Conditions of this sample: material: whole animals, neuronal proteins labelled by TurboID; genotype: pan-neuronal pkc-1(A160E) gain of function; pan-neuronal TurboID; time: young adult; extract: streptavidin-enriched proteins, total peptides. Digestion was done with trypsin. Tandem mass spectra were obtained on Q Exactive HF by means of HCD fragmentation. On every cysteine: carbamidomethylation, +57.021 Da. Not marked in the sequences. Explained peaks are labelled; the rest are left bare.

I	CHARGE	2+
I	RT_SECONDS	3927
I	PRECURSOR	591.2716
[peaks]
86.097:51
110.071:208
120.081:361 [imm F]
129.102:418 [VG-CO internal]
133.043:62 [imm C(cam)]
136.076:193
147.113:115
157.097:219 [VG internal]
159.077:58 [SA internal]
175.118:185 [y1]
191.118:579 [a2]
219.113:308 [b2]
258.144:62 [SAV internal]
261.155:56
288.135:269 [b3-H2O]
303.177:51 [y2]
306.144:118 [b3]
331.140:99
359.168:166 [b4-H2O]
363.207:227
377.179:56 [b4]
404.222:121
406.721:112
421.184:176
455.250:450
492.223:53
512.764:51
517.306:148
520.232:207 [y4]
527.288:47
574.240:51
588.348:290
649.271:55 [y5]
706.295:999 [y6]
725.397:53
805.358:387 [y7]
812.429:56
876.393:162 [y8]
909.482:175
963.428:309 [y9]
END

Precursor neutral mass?
(m/z − 1.00728) × 2 = 1180.529 Da.

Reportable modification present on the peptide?
No, none.

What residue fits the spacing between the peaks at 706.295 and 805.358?
The spacing of 99.063 matches valine (V), whose residue mass is 99.068.

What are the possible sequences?
AFSAVGEGCQR (0.99)